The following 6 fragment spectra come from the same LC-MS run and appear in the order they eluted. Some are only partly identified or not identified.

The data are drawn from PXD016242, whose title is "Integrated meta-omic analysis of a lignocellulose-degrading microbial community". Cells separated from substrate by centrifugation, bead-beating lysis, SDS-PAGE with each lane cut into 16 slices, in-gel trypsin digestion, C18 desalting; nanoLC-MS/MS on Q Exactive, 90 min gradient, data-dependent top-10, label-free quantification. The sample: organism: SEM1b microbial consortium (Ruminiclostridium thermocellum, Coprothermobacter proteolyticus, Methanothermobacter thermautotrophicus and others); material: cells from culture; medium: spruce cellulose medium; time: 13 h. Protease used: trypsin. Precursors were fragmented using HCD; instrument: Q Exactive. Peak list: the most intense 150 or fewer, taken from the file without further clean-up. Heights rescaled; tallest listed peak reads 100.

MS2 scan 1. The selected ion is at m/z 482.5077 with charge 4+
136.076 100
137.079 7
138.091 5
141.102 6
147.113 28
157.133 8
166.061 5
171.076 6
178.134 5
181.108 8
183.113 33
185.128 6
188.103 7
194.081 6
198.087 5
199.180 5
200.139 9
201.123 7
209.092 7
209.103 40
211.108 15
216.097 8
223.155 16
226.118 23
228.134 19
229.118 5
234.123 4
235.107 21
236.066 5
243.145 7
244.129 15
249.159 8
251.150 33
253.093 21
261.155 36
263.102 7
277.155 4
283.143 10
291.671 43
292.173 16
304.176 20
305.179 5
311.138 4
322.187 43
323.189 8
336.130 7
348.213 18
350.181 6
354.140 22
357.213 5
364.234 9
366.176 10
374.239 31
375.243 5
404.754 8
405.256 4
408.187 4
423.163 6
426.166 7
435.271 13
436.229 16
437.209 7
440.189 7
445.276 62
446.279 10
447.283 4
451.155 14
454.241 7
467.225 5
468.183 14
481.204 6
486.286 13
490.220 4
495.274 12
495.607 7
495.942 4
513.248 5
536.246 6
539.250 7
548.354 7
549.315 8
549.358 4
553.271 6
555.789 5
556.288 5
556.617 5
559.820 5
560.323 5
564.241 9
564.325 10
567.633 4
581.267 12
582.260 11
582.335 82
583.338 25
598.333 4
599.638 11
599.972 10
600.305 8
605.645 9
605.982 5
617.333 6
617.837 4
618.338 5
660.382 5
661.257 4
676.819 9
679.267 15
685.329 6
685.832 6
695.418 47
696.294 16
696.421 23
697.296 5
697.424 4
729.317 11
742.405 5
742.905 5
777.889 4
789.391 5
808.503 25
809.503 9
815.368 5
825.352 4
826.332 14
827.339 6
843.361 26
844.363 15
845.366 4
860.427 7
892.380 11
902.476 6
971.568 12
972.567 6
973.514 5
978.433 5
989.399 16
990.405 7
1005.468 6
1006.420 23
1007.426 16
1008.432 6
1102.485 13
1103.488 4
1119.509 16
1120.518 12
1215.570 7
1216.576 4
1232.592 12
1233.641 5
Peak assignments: no assignments
Leading candidate: unknown

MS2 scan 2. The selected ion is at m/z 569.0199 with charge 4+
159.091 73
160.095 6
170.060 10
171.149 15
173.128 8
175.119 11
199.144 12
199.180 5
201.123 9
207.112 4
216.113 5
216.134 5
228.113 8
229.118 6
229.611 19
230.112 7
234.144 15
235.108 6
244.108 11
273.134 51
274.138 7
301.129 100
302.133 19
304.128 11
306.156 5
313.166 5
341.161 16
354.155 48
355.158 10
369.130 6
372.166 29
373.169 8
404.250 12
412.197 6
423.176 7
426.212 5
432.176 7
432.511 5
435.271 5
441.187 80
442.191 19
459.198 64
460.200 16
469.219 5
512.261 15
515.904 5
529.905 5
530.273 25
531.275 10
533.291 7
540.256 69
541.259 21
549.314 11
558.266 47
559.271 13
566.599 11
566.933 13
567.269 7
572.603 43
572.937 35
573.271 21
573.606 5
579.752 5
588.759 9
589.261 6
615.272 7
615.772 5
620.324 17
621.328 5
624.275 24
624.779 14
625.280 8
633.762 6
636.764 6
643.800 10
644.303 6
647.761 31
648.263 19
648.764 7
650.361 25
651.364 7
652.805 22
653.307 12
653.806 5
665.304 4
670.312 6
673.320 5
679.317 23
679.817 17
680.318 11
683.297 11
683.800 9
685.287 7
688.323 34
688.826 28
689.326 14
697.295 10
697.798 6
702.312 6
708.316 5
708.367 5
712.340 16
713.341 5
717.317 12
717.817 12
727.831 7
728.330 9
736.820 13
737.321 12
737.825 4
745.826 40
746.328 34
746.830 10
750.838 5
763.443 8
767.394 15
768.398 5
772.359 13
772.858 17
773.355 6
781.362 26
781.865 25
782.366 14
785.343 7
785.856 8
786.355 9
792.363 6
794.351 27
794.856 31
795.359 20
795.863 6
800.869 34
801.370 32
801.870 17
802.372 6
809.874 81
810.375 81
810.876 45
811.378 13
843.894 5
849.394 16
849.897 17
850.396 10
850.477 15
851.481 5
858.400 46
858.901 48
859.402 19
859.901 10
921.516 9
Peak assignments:
  234.144 y2 +SK
  404.250 y4 +GL
  533.291 y5 +E
  620.324 y6 +S
  767.394 y7 +F
  652.805 y12++
  688.323 y13++ +A
  781.362 y14++ +W
  809.874 y15++ +G
  858.400 y16++ +P
  301.129 b2 +HY
  372.166 b3 +A
  459.198 b4 +S
  558.266 b5 +V
  712.340 b7 +PG
  647.761 b12++
  697.295 b13++ +V
  216.134 y2-H2O
  643.800 y12-H2O++
  679.317 y13-H2O++
  772.359 y14-H2O++
  800.869 y15-H2O++
  849.394 y16-H2O++
  354.155 b3-H2O
  441.187 b4-H2O
  540.256 b5-H2O
  273.134 a2
  530.273 a5
  173.128 int(LS-CO)
  201.123 int(LS)
  207.112 int(YA-CO)
  216.113 int(GW-CO)
  230.112 int(ASA)
  235.108 int(YA)
  244.108 int(GW)
  341.161 int(PGW)
  412.197 int(PGWA)
  159.091 imm(W)
  160.095 imm(W) isotope
  274.138 a2 isotope
  302.133 b2 isotope
  355.158 b3-H2O isotope
  373.169 b3 isotope
  442.191 b4-H2O isotope
  460.200 b4 isotope
  531.275 a5 isotope
  541.259 b5-H2O isotope
  559.271 b5 isotope
  621.328 y6 isotope
  644.303 y12-H2O++ isotope
  648.263 b12++ isotope
  648.764 b12++ 2nd isotope
  653.307 y12++ isotope
  653.806 y12++ 2nd isotope
  679.817 y13-H2O++ isotope
  680.318 y13-H2O++ 2nd isotope
  688.826 y13++ isotope
  689.326 y13++ 2nd isotope
  697.798 b13++ isotope
  713.341 b7 isotope
  768.398 y7 isotope
  772.858 y14-H2O++ isotope
  773.355 y14-H2O++ 2nd isotope
  781.865 y14++ isotope
  782.366 y14++ 2nd isotope
  801.370 y15-H2O++ isotope
  801.870 y15-H2O++ 2nd isotope
  802.372 y15-H2O++ 3rd isotope
  810.375 y15++ isotope
  810.876 y15++ 2nd isotope
  811.378 y15++ 3rd isotope
  849.897 y16-H2O++ isotope
  850.396 y16-H2O++ 2nd isotope
  858.901 y16++ isotope
  859.402 y16++ 2nd isotope
  859.901 y16++ 3rd isotope
Leading candidate: HYASVPGWASAEVIFSEGLSK and a calcium ion in place of two protons (+37.947 Da), position not fixed by the fragments
Posterior probability: 90%
Not ruled out: nothing close
From protein: Extracellular solute-binding protein family 1 (Cthe_1020, A3DE73)

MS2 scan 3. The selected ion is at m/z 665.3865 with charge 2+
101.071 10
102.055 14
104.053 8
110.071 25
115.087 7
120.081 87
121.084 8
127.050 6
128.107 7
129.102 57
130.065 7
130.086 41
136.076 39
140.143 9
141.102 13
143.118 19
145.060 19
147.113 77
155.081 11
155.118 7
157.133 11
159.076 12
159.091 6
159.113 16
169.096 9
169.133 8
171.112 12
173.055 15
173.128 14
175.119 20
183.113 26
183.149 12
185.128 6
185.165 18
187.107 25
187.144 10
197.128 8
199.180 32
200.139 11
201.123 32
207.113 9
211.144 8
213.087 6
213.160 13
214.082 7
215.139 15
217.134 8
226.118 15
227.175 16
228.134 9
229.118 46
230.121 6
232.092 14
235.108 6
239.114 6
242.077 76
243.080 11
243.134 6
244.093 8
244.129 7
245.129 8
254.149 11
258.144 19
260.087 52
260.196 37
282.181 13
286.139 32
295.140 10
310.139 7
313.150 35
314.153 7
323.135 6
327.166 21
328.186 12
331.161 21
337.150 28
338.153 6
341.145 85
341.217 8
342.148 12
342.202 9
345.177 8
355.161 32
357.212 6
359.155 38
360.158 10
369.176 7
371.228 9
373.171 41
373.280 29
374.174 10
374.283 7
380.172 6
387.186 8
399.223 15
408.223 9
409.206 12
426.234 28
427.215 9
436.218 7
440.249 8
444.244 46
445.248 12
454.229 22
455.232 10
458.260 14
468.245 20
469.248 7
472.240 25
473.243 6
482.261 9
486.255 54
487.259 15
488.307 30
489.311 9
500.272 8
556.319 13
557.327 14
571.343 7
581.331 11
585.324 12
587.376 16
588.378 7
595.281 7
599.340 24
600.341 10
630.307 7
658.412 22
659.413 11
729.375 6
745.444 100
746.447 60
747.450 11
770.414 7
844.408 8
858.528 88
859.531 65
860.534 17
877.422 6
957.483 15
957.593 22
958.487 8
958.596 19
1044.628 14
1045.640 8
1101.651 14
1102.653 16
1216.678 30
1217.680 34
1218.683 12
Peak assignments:
  147.113 y1 +K
  260.196 y2 +I
  373.280 y3 +L
  488.307 y4 +D
  587.376 y5 +V
  658.412 y6 +A
  745.444 y7 +S
  858.528 y8 +I
  957.593 y9 +V
  1044.628 y10 +S
  1101.651 y11 +G
  1216.678 y12 +N[Deamidated]
  229.118 b2 +LN[Deamidated]
  286.139 b3 +G
  373.171 b4 +S
  472.240 b5 +V
  585.324 b6 +I
  957.483 b10
  129.102 y1-H2O
  130.086 y1-NH3
  355.161 b4-H2O
  454.229 b5-H2O
  201.123 a2
  258.144 a3
  345.177 a4
  444.244 a5
  557.327 a6
  226.118 int(GSV-H2O)
  242.077 int(N[Deamidated]GS-H2O)
  244.129 int(GSV)
  260.087 int(N[Deamidated]GS)
  328.186 int(VDL)
  342.202 int(DLI)
  357.212 int(GSVI)
  359.155 int(N[Deamidated]GSV)
  371.228 int(VISA)
  399.223 int(AVDL)
  230.121 b2 isotope
  243.080 int(N[Deamidated]GS-H2O) isotope
  360.158 int(N[Deamidated]GSV) isotope
  374.174 b4 isotope
  374.283 y3 isotope
  445.248 a5 isotope
  455.232 b5-H2O isotope
  473.243 b5 isotope
  489.311 y4 isotope
  588.378 y5 isotope
  659.413 y6 isotope
  746.447 y7 isotope
  747.450 y7 2nd isotope
  859.531 y8 isotope
  860.534 y8 2nd isotope
  958.487 b10 isotope
  958.596 y9 isotope
  1045.640 y10 isotope
  1102.653 y11 isotope
  1217.680 y12 isotope
  1218.683 y12 2nd isotope
Leading candidate: LN[Deamidated]GSVISAVDLIK
Posterior probability: 99%
Not ruled out: nothing close
Monoisotopic mass: 1328.7551 Da
Intensity explained: 54%
From protein: Proposed homoserine kinase (Cthe_1292, A3DEZ5)
Order not shown by the fragments: none

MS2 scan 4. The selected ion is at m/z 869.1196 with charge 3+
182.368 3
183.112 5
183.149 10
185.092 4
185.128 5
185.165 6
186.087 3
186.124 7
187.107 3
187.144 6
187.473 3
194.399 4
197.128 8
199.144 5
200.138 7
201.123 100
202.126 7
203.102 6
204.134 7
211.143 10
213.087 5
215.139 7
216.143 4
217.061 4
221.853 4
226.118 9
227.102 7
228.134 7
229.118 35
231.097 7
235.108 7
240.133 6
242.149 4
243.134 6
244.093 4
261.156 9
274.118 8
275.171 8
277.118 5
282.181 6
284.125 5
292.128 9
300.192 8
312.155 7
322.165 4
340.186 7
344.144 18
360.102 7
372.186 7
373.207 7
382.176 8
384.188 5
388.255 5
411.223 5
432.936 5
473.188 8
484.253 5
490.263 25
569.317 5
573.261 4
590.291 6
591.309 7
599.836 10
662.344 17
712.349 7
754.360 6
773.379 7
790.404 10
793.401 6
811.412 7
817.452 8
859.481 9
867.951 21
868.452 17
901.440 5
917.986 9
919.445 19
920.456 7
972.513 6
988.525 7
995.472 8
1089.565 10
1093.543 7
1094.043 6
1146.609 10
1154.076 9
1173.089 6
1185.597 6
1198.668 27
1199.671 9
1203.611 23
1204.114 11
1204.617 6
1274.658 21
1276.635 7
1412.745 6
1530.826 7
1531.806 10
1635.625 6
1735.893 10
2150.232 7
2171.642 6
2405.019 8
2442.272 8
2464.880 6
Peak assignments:
  261.156 y2 +NK
  490.263 y4 +TQ
  591.309 y5 +T
  662.344 y6 +A
  790.404 y7 +Q
  919.445 y8 +E
  1274.658 y11 +ELL
  1530.826 y13 +AK[Carbamidomethyl]
  201.123 b2 +SI
  300.192 b3 +V
  972.513 b17++
  1173.089 b21++
  372.186 y3-NH3
  773.379 y7-NH3
  901.440 y8-H2O
  183.112 b2-H2O
  282.181 b3-H2O
  411.223 b4-H2O
  754.360 b7-H2O
  344.144 int(VED)
  360.102 int(EDD)
  473.188 int(EDDL)
  202.126 b2 isotope
  920.456 y8 isotope
Leading candidate: SIVEDDLVGFAK[Carbamidomethyl]ELLEQATTQNK
Posterior probability: 35%
Not ruled out: another sequence or form [65%]

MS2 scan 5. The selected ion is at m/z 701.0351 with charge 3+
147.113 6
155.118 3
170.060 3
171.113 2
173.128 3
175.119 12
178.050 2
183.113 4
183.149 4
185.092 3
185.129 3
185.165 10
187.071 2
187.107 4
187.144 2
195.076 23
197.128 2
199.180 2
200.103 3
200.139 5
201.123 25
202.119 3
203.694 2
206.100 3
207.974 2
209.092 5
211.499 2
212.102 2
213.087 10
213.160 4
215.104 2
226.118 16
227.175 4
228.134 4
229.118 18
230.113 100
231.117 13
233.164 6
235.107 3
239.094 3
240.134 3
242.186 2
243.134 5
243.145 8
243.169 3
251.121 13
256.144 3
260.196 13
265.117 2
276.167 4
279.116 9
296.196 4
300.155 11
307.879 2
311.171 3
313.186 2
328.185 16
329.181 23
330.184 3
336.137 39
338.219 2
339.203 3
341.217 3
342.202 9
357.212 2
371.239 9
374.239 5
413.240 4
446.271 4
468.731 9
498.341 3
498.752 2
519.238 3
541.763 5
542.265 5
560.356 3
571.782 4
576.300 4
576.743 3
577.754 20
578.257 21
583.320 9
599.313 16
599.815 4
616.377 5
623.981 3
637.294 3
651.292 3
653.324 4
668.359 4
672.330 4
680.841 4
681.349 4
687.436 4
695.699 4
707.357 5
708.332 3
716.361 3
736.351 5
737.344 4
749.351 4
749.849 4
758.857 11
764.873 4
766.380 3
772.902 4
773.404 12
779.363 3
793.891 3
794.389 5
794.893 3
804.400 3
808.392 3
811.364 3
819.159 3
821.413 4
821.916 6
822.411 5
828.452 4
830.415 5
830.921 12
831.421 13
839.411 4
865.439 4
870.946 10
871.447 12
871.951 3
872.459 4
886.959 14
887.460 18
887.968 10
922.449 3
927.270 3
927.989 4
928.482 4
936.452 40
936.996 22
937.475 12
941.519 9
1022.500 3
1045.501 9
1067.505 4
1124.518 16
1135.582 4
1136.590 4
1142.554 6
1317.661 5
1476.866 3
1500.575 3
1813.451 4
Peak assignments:
  260.196 y2 +KL
  374.239 y3 +N
  687.436 y6 +TVL
  599.313 y10++
  680.841 y11++ +Y
  716.361 y12++ +A
  772.902 y13++ +I
  830.415 y14++ +D
  886.959 y15++ +L
  230.113 b2 +TQ
  329.181 b3 +V
  242.186 y2-H2O
  243.169 y2-NH3
  357.212 y3-NH3
  672.330 y11-NH3++
  707.357 y12-H2O++
  821.413 y14-H2O++
  212.102 b2-H2O
  213.087 b2-NH3
  311.171 b3-H2O
  202.119 a2
  300.155 int(DIA)
  328.185 int(VLD)
  341.217 int(QVL)
  342.202 int(LDI)
  413.240 int(LDIA)
  231.117 b2 isotope
  330.184 b3 isotope
  599.815 y10++ isotope
  681.349 y11++ isotope
  821.916 y14-H2O++ isotope
  822.411 y14-H2O++ 2nd isotope
  887.460 y15++ isotope
  887.968 y15++ 2nd isotope
Leading candidate: TQVLDIAYPDFITVLNKL + a calcium ion in place of two protons (+37.947 Da) (site open)
Posterior probability: 90%
Not ruled out: nothing close
From protein: 3-phosphoshikimate 1-carboxyvinyltransferase (aroA, A3DGD9)

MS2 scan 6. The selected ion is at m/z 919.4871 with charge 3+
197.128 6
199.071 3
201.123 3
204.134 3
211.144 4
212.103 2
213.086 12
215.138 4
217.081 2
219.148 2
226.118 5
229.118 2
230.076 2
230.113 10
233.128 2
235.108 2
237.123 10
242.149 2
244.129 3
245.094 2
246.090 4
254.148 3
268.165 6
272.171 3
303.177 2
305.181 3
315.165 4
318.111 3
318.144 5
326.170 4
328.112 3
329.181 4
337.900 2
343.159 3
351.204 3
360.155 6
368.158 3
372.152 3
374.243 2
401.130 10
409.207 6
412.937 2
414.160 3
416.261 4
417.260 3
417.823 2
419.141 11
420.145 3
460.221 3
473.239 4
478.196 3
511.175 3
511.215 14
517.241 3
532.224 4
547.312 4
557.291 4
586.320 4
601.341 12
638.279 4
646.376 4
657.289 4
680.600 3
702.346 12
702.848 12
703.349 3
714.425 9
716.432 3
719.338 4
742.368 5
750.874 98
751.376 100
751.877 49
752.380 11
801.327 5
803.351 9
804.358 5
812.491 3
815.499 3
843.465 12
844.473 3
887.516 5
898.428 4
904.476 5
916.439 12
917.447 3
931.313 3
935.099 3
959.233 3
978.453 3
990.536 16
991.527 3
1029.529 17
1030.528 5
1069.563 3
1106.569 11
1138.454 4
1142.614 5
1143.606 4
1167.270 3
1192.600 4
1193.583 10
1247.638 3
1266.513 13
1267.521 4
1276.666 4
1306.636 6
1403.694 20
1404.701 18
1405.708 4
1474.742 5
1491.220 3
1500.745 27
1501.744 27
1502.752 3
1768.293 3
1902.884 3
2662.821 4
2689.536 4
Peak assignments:
  303.177 y2 +QR
  416.261 y3 +L
  601.341 y5 +NA
  714.425 y6 +I
  843.465 y7 +E
  990.536 y8 +F
  1192.600 y10 +SD
  1306.636 y11 +N
  1403.694 y12 +P
  702.346 y12++
  1500.745 y13 +P
  750.874 y13++
  803.351 b8
  916.439 b9 +I
  1029.529 b10 +L
  1142.614 b11 +L
  742.368 y13-NH3++
  638.279 b7-H2O
  898.428 b9-H2O
  326.170 int(PDI)
  328.112 int(DPD)
  374.243 int(IFI)
  414.160 int(PNSD)
  473.239 int(PDIF)
  511.215 int(PPNSD)
  586.320 int(PDIFI)
  417.260 y3 isotope
  702.848 y12++ isotope
  703.349 y12++ 2nd isotope
  751.376 y13++ isotope
  751.877 y13++ 2nd isotope
  752.380 y13++ 3rd isotope
  804.358 b8 isotope
  844.473 y7 isotope
  917.447 b9 isotope
  1030.528 b10 isotope
  1404.701 y12 isotope
  1405.708 y12 2nd isotope
  1501.744 y13 isotope
  1502.752 y13 2nd isotope
Leading candidate: AGSDPDIFILLLPPNSDFEINALQR as its M+1 isotope
Posterior probability: 99%
Not ruled out: nothing close
Monoisotopic mass: 2754.4228 Da
Intensity explained: 63%
From protein: Trehalose phosphorylase, putative (COPRO5265_1552, B5Y6D0)
Order not shown by the fragments: A1-F8, S16-D17, N21-A22, Q24-R25